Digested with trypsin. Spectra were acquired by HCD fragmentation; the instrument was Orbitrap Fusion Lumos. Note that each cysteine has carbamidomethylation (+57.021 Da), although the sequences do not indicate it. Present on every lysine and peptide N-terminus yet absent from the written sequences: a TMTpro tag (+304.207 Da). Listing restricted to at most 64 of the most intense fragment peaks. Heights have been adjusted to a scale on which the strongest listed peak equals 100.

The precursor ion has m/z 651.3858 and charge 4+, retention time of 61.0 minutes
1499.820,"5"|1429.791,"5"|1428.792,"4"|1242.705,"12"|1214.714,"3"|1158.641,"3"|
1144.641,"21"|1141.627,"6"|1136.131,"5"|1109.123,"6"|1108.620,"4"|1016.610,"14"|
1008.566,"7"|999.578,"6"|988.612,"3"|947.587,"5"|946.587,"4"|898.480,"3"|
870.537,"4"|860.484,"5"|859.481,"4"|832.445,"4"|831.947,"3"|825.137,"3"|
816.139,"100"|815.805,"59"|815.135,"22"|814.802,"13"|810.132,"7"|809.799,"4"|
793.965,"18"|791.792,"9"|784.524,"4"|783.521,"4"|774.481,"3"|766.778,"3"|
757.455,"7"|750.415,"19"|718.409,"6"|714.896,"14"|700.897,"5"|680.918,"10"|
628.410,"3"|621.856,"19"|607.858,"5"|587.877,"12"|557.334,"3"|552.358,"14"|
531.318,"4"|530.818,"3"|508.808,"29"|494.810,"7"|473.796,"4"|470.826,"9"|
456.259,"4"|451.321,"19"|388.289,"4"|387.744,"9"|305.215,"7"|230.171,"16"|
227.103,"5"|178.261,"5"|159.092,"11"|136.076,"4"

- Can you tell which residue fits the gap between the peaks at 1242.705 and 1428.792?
  The separation is 186.087, consistent with tryptophan (W) at residue mass 186.079.

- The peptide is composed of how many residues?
  It has 14 residues.

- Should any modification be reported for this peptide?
  No, nothing to report.

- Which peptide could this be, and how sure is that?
  1. ARLEIEPEWAYGKK | 0.99

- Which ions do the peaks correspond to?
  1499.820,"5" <b10>|1429.791,"5" <b9 M+1>|1428.792,"4" <b9>|1242.705,"12" <b8>|1214.714,"3" <a8>|1158.641,"3" <unassigned>|
1144.641,"21" <unassigned>|1141.627,"6" <unassigned>|1136.131,"5" <unassigned>|1109.123,"6" <unassigned>|1108.620,"4" <unassigned>|1016.610,"14" <b6>|
1008.566,"7" <unassigned>|999.578,"6" <b6-NH3>|988.612,"3" <a6>|947.587,"5" <unassigned>|946.587,"4" <unassigned>|898.480,"3" <unassigned>|
870.537,"4" <b5-NH3>|860.484,"5" <unassigned>|859.481,"4" <unassigned>|832.445,"4" <b11(2+) M+1>|831.947,"3" <b11(2+)>|825.137,"3" <unassigned>|
816.139,"100" <unassigned>|815.805,"59" <unassigned>|815.135,"22" <unassigned>|814.802,"13" <unassigned>|810.132,"7" <unassigned>|809.799,"4" <unassigned>|
793.965,"18" <y8(2+)>|791.792,"9" <unassigned>|784.524,"4" <unassigned>|783.521,"4" <unassigned>|774.481,"3" <b4>|766.778,"3" <unassigned>|
757.455,"7" <b4-NH3>|750.415,"19" <b10(2+)>|718.409,"6" <unassigned>|714.896,"14" <b9(2+)>|700.897,"5" <unassigned>|680.918,"10" <y6(2+)>|
628.410,"3" <b3-NH3>|621.856,"19" <b8(2+)>|607.858,"5" <unassigned>|587.877,"12" <y5(2+)>|557.334,"3" <b7(2+)>|552.358,"14" <y4(2+)>|
531.318,"4" <unassigned>|530.818,"3" <unassigned>|508.808,"29" <b6(2+)>|494.810,"7" <unassigned>|473.796,"4" <unassigned>|470.826,"9" <y3(2+)>|
456.259,"4" <unassigned>|451.321,"19" <y1>|388.289,"4" <unassigned>|387.744,"9" <b4(2+)>|305.215,"7" <intact tag>|230.171,"16" <unassigned>|
227.103,"5" <unassigned>|178.261,"5" <unassigned>|159.092,"11" <immonium W>|136.076,"4" <immonium Y>